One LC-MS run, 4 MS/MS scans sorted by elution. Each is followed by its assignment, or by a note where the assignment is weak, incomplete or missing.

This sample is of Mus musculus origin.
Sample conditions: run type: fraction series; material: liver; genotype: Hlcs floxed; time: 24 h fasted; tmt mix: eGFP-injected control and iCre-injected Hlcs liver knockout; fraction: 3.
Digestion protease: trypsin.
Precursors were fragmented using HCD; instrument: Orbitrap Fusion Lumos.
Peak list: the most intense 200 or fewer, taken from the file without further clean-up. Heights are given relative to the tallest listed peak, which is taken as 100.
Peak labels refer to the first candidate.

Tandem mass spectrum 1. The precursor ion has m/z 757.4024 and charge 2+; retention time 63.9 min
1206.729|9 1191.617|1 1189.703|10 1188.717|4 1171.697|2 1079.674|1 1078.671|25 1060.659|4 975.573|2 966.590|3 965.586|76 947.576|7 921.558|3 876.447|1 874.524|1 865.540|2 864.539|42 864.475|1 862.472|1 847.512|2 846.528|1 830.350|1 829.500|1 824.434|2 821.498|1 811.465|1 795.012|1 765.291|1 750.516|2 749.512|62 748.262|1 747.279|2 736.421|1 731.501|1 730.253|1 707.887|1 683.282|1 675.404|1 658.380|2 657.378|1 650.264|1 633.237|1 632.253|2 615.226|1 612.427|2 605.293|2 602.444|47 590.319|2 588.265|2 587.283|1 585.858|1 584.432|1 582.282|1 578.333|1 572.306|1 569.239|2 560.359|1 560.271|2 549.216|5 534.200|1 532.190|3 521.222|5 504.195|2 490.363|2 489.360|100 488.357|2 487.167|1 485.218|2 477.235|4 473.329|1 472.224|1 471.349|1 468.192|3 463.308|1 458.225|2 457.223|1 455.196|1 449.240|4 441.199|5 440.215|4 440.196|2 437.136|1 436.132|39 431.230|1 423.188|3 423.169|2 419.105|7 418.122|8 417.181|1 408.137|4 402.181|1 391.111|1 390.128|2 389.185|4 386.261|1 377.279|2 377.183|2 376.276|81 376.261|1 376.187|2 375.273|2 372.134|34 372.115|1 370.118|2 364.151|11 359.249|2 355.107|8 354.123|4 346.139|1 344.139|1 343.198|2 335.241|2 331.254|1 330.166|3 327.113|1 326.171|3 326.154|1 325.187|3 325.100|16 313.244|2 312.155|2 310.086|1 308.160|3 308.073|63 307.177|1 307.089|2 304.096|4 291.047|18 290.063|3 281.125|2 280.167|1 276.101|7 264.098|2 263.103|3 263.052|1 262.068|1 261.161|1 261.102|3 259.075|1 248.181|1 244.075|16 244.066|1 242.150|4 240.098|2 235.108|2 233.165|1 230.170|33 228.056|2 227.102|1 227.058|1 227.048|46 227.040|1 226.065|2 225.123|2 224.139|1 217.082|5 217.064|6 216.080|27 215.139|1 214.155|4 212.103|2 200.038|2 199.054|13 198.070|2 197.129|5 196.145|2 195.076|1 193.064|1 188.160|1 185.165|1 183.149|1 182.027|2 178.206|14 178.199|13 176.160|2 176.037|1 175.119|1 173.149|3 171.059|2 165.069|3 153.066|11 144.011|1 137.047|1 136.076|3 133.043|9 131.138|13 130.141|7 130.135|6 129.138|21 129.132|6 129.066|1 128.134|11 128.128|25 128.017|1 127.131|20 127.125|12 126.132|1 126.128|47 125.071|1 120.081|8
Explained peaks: imm. F at 120.081, reporter ion at 126.128, reporter ion at 126.132, reporter ion at 127.125, reporter ion at 127.131, reporter ion at 128.128, reporter ion at 128.134, reporter ion at 129.132, reporter ion at 129.138, reporter ion at 130.135, reporter ion at 130.141, reporter ion at 131.138, a1 at 133.043, int. LT-18 at 197.129, int. QL-28 at 214.155, int. LT at 215.139, int. TD at 217.082, intact tag at 230.170, int. FI-28 at 233.165, int. DF-28 at 235.108, int. QL at 242.150, b2-64 at 244.075, int. FI at 261.161, int. DF at 263.103, int. M[Oxidation]Q at 276.101, b2-18 at 290.063, b2 at 308.073, int. LTD-18 at 312.155, int. QLT-18 at 325.187, int. LTD at 330.166, int. QLT at 343.198, int. TDF-18 at 346.139, y1-17 at 359.249, int. TDF at 364.151, b3-64 at 372.134, int. DFI at 376.187, y1 at 376.276, y1 iso1 at 377.279, int. M[Oxidation]QL at 389.185, a3 at 408.137, b3-18 at 418.122, b3-17 at 419.105, b3 at 436.132, b3 iso1 at 437.136, int. QLTD at 458.225, y2-18 at 471.349, int. LTDF at 477.235, b4-64 at 485.218, y2 at 489.360, y2 iso1 at 490.363, a4 at 521.222, b4-17 at 532.190, b4 at 549.216, y3-18 at 584.432, y3 at 602.444, b5-18 at 632.253, b5-17 at 633.237, b5 at 650.264, y4-18 at 731.501, b6-18 at 747.279, b6-17 at 748.262, y4 at 749.512, y4 iso1 at 750.516, b6 at 765.291, y5-18 at 846.528, y5-17 at 847.512, y5 at 864.539, y5 iso1 at 865.540, y6-18 at 947.576, y6 at 965.586, y6 iso1 at 966.590, y7-18 at 1060.659, y7 at 1078.671, y7 iso1 at 1079.674, y8-18 at 1188.717, y8-17 at 1189.703, y8 at 1206.729
Proposed peptides:
- C[Carbamidomethyl]M[Oxidation]QLTDFILK[TMT6plex] (prob. 99%)
Measured neutral mass: 1512.790 Da; Residues the ladder does not order: C1-M2

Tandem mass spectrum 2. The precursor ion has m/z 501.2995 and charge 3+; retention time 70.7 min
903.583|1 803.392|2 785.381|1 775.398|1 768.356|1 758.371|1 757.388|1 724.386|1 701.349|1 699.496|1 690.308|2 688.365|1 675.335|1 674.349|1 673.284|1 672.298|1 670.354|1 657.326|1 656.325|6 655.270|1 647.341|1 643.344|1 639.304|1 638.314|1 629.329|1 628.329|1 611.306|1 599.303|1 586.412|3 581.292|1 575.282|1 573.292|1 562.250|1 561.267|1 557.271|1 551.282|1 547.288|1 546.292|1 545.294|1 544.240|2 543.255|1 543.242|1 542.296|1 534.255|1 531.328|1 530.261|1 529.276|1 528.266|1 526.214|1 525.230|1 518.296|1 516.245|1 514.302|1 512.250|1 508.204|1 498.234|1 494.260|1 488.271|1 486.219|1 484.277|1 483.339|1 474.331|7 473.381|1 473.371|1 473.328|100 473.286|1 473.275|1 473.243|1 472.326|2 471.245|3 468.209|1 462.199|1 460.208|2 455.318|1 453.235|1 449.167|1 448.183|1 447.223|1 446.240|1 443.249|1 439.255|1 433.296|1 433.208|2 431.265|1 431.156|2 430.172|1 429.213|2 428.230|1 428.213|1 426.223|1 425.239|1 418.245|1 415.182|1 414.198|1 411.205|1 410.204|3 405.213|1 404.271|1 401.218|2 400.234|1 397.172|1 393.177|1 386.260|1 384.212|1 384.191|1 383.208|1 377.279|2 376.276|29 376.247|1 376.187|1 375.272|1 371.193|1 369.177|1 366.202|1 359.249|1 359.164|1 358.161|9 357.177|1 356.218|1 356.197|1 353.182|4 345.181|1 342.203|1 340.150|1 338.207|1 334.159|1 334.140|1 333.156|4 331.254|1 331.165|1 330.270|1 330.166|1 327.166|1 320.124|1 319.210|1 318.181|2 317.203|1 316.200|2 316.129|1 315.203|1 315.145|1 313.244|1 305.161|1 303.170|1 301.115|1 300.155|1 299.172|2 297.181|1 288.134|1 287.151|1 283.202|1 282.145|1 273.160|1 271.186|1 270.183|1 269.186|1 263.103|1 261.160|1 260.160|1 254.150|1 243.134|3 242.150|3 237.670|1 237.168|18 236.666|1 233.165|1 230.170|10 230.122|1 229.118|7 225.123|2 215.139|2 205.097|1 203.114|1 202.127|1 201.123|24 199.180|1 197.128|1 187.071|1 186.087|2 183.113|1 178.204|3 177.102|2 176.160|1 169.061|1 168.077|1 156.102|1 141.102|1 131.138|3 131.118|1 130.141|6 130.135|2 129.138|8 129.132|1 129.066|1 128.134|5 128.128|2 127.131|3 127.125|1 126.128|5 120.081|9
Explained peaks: imm. F at 120.081, reporter ion at 126.128, reporter ion at 127.125, reporter ion at 127.131, reporter ion at 128.128, reporter ion at 128.134, reporter ion at 129.132, reporter ion at 129.138, reporter ion at 130.135, reporter ion at 130.141, reporter ion at 131.138, int. GF-28 at 177.102, int. QG at 186.087, a2 at 201.123, a2 iso1 at 202.127, int. GF at 205.097, int. IE-28 at 215.139, int. IE-18 at 225.123, b2 at 229.118, b2 iso1 at 230.122, intact tag at 230.170, int. FL-28 at 233.165, y2^2 at 237.168, y2^2 iso1 at 237.670, int. LQ at 242.150, int. IE at 243.134, int. FL at 261.160, int. LQG at 299.172, int. GFL at 318.181, a3 at 330.166, int. QGF at 333.156, int. QGF iso1 at 334.159, int. IEL-18 at 338.207, b3-18 at 340.150, int. ELQ-18 at 353.182, int. IEL at 356.218, b3 at 358.161, b3 iso1 at 359.164, y1-17 at 359.249, int. ELQ at 371.193, y1 at 376.276, y1 iso1 at 377.279, int. ELQG at 428.213, int. GFLI at 431.265, a4 at 443.249, int. LQGF at 446.240, b4-18 at 453.235, y2-18 at 455.318, b4 at 471.245, y2 at 473.328, y2 iso1 at 474.331, int. IELQ at 484.277, b5-18 at 581.292, y3 at 586.412, b5 at 599.303, a6 at 628.329, a6 iso1 at 629.329, b6-18 at 638.314, b6-17 at 639.304, b6 at 656.325, b6 iso1 at 657.326, y4 at 699.496, a7 at 775.398, b7-18 at 785.381, b7 at 803.392, y6 at 903.583
Proposed peptides:
- DIELQGFLIPK[TMT6plex] (prob. 99%)
Protein's organism: Mus musculus; Measured neutral mass: 1500.877 Da; Residues the ladder does not order: D1-I2

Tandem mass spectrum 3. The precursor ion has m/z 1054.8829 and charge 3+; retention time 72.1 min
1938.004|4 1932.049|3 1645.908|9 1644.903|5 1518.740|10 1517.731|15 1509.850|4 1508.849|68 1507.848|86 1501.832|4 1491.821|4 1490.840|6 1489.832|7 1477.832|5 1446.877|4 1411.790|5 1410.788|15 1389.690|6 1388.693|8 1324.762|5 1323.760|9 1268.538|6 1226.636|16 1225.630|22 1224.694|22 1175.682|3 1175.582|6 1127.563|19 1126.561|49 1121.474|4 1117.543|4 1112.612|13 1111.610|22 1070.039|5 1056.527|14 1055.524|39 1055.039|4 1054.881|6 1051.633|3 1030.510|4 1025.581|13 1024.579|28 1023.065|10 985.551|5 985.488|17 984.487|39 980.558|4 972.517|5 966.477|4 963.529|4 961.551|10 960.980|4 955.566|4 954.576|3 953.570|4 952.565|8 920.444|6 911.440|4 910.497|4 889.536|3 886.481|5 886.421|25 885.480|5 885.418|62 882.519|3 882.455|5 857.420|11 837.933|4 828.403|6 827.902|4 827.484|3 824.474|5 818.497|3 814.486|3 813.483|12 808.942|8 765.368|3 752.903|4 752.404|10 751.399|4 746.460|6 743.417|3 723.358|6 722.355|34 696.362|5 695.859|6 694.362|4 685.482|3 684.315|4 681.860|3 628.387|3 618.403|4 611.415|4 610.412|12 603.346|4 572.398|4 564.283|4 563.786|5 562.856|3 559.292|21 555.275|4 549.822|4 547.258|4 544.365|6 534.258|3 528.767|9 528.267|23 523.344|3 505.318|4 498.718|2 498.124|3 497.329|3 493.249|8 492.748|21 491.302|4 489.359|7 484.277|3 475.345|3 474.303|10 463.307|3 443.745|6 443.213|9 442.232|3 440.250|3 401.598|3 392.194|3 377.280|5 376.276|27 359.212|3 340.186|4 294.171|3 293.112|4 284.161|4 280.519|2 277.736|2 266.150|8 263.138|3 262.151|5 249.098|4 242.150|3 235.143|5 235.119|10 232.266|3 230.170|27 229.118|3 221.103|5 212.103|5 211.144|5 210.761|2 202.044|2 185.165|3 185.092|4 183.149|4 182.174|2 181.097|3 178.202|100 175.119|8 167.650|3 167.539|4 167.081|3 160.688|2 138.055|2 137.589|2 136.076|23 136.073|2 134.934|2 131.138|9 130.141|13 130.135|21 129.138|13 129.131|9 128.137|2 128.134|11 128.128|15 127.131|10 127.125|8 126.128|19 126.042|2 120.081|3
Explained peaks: reporter ion at 126.128, reporter ion at 127.125, reporter ion at 127.131, reporter ion at 128.128, reporter ion at 128.134, reporter ion at 128.137, reporter ion at 129.131, reporter ion at 129.138, reporter ion at 130.135, reporter ion at 130.141, reporter ion at 131.138, imm. Y at 136.076, int. PS-18 at 167.081, y1 at 175.119, int. PL-28 at 183.149, int. PS at 185.092, int. PL at 211.144, int. PN at 212.103, intact tag at 230.170, int. HP at 235.119, int. YV-28 at 235.143, int. VAA at 242.150, y2 at 262.151, int. YV at 263.138, int. PSV-18 at 266.150, int. PSV at 284.161, int. EY at 293.112, int. PLE at 340.186, b1 at 359.212, y4 at 474.303, int. PSVLS at 484.277, b3 at 559.292, y5 at 603.346, a4 at 694.362, b4 at 722.355, b4 iso1 at 723.358, y7 at 813.483, y7 iso1 at 814.486, b12^2 at 827.902, b12^2 iso1 at 828.403, a5 at 857.420, b5 at 885.418, b5 iso1 at 886.421, y8-17 at 910.497, b6-18 at 966.477, b6 at 984.487, b6 iso1 at 985.488, y9 at 1024.579, y9 iso1 at 1025.581, y10 at 1111.610, y10 iso1 at 1112.612, b8 at 1126.561, b8 iso1 at 1127.563, y11 at 1224.694, b9 at 1225.630, b9 iso1 at 1226.636, y12 at 1323.760, y12 iso1 at 1324.762, b10 at 1388.693, b10 iso1 at 1389.690, y13 at 1410.788, y13 iso1 at 1411.790, y14-18 at 1489.832, y14-18 iso1 at 1490.840, y14 at 1507.848, y14 iso1 at 1508.849, y14 iso2 at 1509.850, b11 at 1517.731, b11 iso1 at 1518.740, y15 at 1644.903, y15 iso1 at 1645.908
Proposed peptides:
- [TMT6plex]-EAEYYVAAVYEHPSVLSPNPLELVSR as its M+1 isotope (prob. 99%)
Protein's organism: Mus musculus; Measured neutral mass: 3161.627 Da (M+1 peak); Residues the ladder does not order: A2-E3, P18-N19, P20-L21, L23-V24

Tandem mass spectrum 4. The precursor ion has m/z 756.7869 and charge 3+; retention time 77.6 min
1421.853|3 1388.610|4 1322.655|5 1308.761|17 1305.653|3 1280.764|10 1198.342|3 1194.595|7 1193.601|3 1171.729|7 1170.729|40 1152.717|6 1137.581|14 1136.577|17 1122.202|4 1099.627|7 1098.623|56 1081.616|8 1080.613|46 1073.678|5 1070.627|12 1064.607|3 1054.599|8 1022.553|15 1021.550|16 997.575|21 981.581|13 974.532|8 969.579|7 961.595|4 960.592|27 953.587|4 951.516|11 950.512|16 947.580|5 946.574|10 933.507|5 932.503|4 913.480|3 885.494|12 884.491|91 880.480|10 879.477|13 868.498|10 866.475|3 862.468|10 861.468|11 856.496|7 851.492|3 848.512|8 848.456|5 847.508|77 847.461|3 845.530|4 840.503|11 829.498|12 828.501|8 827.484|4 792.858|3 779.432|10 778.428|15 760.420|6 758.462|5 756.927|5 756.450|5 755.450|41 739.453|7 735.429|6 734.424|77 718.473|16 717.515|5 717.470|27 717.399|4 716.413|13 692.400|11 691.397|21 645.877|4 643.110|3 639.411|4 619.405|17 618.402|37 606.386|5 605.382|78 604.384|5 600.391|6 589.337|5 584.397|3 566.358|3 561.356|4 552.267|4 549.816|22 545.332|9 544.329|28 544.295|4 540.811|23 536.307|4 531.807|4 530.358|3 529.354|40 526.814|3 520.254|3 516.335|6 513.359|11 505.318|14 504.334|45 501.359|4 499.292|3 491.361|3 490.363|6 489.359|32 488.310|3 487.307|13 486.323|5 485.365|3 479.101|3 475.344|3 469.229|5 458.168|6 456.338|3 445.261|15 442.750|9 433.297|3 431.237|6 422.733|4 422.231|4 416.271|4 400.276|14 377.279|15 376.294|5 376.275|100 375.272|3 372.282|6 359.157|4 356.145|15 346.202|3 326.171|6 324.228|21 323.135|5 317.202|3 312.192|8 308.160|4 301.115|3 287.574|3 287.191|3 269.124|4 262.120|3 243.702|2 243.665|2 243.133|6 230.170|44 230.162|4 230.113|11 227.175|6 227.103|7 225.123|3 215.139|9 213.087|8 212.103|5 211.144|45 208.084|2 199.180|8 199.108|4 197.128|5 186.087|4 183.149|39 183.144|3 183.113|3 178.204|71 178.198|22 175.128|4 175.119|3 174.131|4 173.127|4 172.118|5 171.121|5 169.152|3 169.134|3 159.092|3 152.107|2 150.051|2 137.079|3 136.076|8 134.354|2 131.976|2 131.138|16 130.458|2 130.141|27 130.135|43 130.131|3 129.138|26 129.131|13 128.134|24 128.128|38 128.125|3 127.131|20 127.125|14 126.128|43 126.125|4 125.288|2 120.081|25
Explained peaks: reporter ion at 126.125, reporter ion at 126.128, reporter ion at 127.125, reporter ion at 127.131, reporter ion at 128.125, reporter ion at 128.128, reporter ion at 128.134, reporter ion at 129.131, reporter ion at 129.138, reporter ion at 130.131, reporter ion at 130.135, reporter ion at 130.141, reporter ion at 131.138, int. PL-28 at 183.149, int. LT-18 at 197.128, int. TP at 199.108, int. LL-28 at 199.180, int. PL at 211.144, int. TQ-18 at 212.103, int. LT at 215.139, int. EL-18 at 225.123, int. LL at 227.175, int. TQ at 230.113, intact tag at 230.170, int. EL at 243.133, b1 at 287.191, int. LTP at 312.192, int. PLI at 324.228, int. ETQ at 359.157, a2 at 372.282, y1 at 376.275, y1 iso1 at 377.279, b2 at 400.276, a3 at 485.365, y2-18 at 486.323, y2-17 at 487.307, y2-17 iso1 at 488.310, y2 at 504.334, b3 at 513.359, int. PLILE at 566.358, y3 at 605.382, y3 iso1 at 606.386, y4-18 at 716.413, y4-17 at 717.399, y4 at 734.424, y4 iso1 at 735.429, y5-18 at 829.498, y5 at 847.508, y5 iso1 at 848.512, a6 at 856.496, b6-18 at 866.475, b6 at 884.491, b6 iso1 at 885.494, y6 at 960.592, y6 iso1 at 961.595, a7 at 969.579, b7 at 997.575, a8 at 1070.627, y7 at 1073.678, b8-18 at 1080.613, b8-18 iso1 at 1081.616, b8 at 1098.623, b8 iso1 at 1099.627, y8-18 at 1152.717, y8 at 1170.729, y8 iso1 at 1171.729, a10 at 1280.764, b10 at 1308.761, b11 at 1421.853
Proposed peptides:
- [TMT6plex]-GLLP[Oxidation]EELTPLILETQK[TMT6plex] (prob. 40%)
Measured neutral mass: 2267.339 Da